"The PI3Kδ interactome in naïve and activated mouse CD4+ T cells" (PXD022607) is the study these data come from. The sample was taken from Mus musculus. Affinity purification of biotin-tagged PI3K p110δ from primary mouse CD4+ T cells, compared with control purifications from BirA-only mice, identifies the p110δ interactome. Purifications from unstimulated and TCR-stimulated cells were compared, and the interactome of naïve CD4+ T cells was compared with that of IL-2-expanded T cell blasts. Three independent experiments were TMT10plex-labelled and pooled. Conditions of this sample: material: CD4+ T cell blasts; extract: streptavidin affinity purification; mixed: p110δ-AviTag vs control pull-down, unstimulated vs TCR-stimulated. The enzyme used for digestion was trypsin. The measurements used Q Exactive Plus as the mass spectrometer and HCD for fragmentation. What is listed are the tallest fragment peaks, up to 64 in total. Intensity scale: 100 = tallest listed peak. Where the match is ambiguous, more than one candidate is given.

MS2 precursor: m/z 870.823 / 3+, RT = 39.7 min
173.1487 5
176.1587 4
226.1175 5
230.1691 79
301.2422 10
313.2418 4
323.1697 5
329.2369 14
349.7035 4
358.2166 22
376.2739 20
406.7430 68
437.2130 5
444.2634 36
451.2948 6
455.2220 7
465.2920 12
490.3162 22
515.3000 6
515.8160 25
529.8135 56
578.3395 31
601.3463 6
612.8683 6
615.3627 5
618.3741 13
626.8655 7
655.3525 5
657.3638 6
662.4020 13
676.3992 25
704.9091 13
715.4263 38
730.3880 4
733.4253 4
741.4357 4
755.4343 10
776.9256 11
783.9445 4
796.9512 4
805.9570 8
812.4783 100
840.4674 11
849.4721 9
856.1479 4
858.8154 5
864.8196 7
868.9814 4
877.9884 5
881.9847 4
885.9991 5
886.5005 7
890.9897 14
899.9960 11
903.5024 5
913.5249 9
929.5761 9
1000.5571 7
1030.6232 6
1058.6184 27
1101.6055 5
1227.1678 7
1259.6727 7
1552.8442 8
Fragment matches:
226.1175	internal PQ
230.1691	cleaved tag
301.2422	a1+
323.1697	internal PPQ
329.2369	b1+
349.7035	y4-NH3++
358.2166	y4++
376.2739	y1+
406.7430	y5++
437.2130	internal PPQN
444.2634	b2+
465.2920	b5++
490.3162	y2+
515.3000	b3+
529.8135	b6++
578.3395	b7++
601.3463	y3-NH3+
615.3627	internal AGK[TMT6plex]E
618.3741	y3+
626.8655	b8++
676.3992	b9++
704.9091	b10++
715.4263	y4+
755.4343	b11++
776.9256	y13++
796.9512	b12-H2O++
805.9570	b12++
812.4783	y5+
840.4674	b13-H2O++
849.4721	b13++
864.8196	precursor-H2O+++
890.9897	b14-H2O++
899.9960	b14++
913.5249	y6+
929.5761	b5+
1000.5571	y7+
1030.6232	a6+
1058.6184	b6+
1101.6055	y8+
1259.6727	y10+
1552.8442	y13+
Candidate peptides:
#1 [TMT6plex]-VDAGK[TMT6plex]EPPVGTTSTPPQNK[TMT6plex]	99%
Modifications: a TMT 6/10/11-plex tag on the N-terminus, a TMT 6/10/11-plex tag on K5 and a TMT 6/10/11-plex tag on K19 | Bonds covered: 17 of 18 | Order not fixed by the main ion series: G4-K5